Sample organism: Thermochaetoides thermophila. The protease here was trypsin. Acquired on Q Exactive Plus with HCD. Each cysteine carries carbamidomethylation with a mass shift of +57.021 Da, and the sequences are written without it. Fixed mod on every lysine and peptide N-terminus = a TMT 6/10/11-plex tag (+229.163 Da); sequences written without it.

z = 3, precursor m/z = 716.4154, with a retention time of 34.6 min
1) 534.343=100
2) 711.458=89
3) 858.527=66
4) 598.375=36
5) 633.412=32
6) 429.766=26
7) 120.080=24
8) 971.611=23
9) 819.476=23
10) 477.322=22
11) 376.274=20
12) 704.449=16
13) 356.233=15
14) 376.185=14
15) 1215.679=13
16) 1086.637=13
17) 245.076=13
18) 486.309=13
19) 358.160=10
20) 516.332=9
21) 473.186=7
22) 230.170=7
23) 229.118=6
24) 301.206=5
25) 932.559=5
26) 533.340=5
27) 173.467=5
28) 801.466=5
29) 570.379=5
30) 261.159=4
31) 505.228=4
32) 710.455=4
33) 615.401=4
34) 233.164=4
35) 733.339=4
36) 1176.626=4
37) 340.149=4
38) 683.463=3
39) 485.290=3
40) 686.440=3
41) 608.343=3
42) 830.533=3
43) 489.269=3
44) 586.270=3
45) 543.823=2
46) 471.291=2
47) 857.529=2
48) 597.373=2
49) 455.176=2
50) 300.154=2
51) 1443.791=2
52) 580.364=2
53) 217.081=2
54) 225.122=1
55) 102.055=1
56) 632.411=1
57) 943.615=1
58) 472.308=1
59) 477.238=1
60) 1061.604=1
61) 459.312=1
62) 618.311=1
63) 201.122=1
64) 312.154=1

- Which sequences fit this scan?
  1. APSIIFIDELDAVGTK, probability 99%

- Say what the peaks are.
  102.055 -> imm. E | 120.080 -> imm. F | 201.122 -> internal-SI | 217.081 -> internal-DE-28 | 229.118 -> internal-ID | 230.170 -> cleaved tag | 233.164 -> internal-IF-28 | 245.076 -> internal-DE | 261.159 -> internal-IF | 300.154 -> internal-LDA | 301.206 -> b1 | 340.149 -> internal-IDE-18 | 358.160 -> internal-IDE | 376.185 -> internal-FID | 376.274 -> y1 | 459.312 -> y2-18 | 473.186 -> internal-DELD | 477.322 -> y2 | 485.290 -> b3 | 489.269 -> internal-IFID | 505.228 -> internal-FIDE | 516.332 -> y3-18 | 534.343 -> y3 | 570.379 -> a4 | 580.364 -> b4-18 | 598.375 -> b4 | 615.401 -> y4-18 | 633.412 -> y4 | 683.463 -> a5 | 686.440 -> y5-18 | 704.449 -> y5 | 711.458 -> b5 | 801.466 -> y6-18 | 819.476 -> y6 | 830.533 -> a6 | 858.527 -> b6 | 932.559 -> y7 | 943.615 -> a7 | 971.611 -> b7 | 1061.604 -> y8 | 1086.637 -> b8 | 1176.626 -> y9 | 1215.679 -> b9 | 1443.791 -> b11

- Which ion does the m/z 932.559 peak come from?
  mz=932.559; ion=y7; description=the last 7 residues (LDAVGTK), charge 1+